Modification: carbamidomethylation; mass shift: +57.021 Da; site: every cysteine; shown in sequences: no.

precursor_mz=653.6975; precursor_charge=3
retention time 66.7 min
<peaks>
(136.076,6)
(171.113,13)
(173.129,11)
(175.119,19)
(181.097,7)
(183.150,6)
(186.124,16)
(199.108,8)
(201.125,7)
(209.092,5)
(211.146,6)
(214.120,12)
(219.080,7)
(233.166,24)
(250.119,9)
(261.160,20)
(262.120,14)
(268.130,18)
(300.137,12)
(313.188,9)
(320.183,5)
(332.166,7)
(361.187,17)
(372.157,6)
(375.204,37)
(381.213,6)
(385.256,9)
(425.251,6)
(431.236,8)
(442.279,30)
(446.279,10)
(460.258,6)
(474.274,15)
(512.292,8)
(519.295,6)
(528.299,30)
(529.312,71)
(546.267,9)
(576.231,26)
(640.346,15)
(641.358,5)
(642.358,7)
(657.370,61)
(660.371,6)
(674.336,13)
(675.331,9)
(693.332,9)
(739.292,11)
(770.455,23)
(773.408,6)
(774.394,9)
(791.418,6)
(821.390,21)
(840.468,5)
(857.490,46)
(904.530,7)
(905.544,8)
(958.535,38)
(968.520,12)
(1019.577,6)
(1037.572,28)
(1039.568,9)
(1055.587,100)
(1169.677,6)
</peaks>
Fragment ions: internal PT-CO at 171.113 | internal SL-CO at 173.129 | y1 at 175.119 | internal PT-H2O at 181.097 | internal LP-CO at 183.150 | internal NV-CO at 186.124 | internal PT at 199.108 | internal SL at 201.125 | internal LP at 211.146 | internal NV at 214.120 | internal SM at 219.080 | a2 at 233.166 | b2 at 261.160 | internal FN at 262.120 | internal NVV at 313.188 | y6-H2O^2 at 320.183 | internal SML at 332.166 | internal FNV at 361.187 | b3 at 375.204 | y3 at 385.256 | y4-NH3 at 425.251 | internal VSML at 431.236 | y4 at 442.279 | a4 at 446.279 | internal FNVV at 460.258 | b4 at 474.274 | y10-H2O^2 at 519.295 | y10^2 at 528.299 | y5 at 529.312 | y6-NH3 at 640.346 | y12-H2O^2 at 641.358 | b6-H2O at 642.358 | y6 at 657.370 | b6 at 660.371 | y7 at 770.455 | b7-H2O at 773.408 | b7-NH3 at 774.394 | b7 at 791.418 | y8-NH3 at 840.468 | y8 at 857.490 | y9 at 958.535 | y10-H2O at 1037.572 | y10 at 1055.587
Top hit: IFNVVSMLPTSLQSGPIR
Probability correct: 99%
Elemental formula: C88H147N23O25S
Intensity explained: 79%
Bond coverage: 14 of 17
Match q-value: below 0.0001
Protein's organism: Gibberella zeae

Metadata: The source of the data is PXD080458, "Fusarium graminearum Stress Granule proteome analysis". The sample was prepared from Fusarium graminearum. Experimental condition: extract: stress granule-enriched fraction. The protease here was trypsin. Instrument for these spectra: Q Exactive.